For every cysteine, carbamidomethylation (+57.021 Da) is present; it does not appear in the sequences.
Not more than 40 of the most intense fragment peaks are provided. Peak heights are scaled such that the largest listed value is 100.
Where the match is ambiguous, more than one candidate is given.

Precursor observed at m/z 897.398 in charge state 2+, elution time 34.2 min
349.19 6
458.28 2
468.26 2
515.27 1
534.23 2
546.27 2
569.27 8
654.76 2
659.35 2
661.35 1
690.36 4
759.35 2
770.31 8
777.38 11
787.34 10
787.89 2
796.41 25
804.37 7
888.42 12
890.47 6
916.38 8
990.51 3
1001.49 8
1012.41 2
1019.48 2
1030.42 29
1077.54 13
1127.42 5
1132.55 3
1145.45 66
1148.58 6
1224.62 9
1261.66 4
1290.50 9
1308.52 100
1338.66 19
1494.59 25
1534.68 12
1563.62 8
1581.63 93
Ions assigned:
  569.27 y5
  787.34 y6
  916.38 y7
  1030.42 y8
  1145.45 y9
  1308.52 y10
  654.76 y10(2+)
  1494.59 y11
  1581.63 y12
  770.31 y6-NH3
  1012.41 y8-H2O
  1127.42 y9-H2O
  1290.50 y10-H2O
  1563.62 y12-H2O
  468.26 b4-H2O
Rank 1: LVSWYDNEW[Dioxidation]GYSSR [probable]
Mods: dioxidation on W9 | Calculated monoisotopic mass: 1792.7693 Da | Bonds covered: 8 of 13 | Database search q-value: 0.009 | Observed mass: 1792.781 Da | Stretches of unproven order: L1-V2, G10-R14

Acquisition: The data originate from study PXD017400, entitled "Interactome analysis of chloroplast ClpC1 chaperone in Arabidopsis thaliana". Species of origin: Arabidopsis thaliana. Sample details: material: rosette leaf, StrepTactin affinity eluate. Proteins were digested with trypsin. Measured on Q Exactive.